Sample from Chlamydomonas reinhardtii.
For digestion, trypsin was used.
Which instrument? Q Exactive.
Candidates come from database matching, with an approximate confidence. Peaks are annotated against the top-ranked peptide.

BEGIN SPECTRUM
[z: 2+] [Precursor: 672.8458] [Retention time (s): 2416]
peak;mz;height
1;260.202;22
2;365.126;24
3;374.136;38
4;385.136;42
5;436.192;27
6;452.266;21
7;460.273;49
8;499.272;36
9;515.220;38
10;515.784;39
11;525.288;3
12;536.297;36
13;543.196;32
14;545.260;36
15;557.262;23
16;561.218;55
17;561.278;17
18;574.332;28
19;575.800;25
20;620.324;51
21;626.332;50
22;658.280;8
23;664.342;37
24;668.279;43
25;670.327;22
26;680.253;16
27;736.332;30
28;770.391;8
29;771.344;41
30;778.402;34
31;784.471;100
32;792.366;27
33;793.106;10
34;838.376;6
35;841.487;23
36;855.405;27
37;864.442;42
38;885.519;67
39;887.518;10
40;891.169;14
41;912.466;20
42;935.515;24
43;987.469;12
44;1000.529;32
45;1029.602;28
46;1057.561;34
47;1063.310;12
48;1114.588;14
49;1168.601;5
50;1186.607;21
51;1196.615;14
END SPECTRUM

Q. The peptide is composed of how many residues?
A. It has 13 residues.

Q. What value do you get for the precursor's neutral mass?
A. 1343.677 Da = 2 × (m/z − 1.00728).

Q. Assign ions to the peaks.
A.
mz,ion
260.202,y2
574.332,y5
784.471,y7
885.519,y8
1000.529,y9
1057.561,y10
1186.607,y11
561.218,b6
658.280,b7
771.344,b8
1168.601,y11-H2O
620.324,y12-H2O^2
543.196,b6-H2O
664.342,parent-NH3^2

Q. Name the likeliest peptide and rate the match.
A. SAEGDTPLGWALK [0.99]

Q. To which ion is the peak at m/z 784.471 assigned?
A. m/z 784.471 represents y7, namely the last 7 residues (PLGWALK), charge 1+.

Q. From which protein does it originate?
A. Flagellar associated protein (CHLRE_14g614850v5, A0A2K3CXH6), residues 209 to 221.

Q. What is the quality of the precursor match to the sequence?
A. Computed m/z 672.8433, giving +3.7 ppm error.